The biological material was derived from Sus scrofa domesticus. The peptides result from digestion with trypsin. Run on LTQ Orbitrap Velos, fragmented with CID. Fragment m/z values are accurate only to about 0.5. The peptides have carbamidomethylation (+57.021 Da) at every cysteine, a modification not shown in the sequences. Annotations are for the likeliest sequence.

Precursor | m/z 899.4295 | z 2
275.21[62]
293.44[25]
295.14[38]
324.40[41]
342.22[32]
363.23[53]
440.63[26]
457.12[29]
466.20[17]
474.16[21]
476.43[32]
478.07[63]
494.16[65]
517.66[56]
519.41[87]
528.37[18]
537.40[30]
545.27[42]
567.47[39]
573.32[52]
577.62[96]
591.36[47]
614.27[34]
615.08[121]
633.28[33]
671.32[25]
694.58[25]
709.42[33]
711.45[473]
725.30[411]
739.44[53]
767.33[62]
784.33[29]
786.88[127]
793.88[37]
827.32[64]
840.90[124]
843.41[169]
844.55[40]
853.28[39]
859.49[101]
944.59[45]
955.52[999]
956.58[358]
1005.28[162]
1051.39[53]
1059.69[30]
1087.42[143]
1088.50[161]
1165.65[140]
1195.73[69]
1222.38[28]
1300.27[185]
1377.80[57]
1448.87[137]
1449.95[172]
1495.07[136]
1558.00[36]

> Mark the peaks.
614.27 [y4]; 711.45 [y5]; 955.52 [y7]; 1165.65 [y9]; 1448.87 [y12]; 725.30 [y12^2]; 633.28 [b6]; 843.41 [b8]; 1087.42 [b10]; 615.08 [b6-H2O]; 844.55 [b8+i]; 956.58 [y7+i]

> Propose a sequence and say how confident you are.
1. YADPEGPLPFPYFER [99%]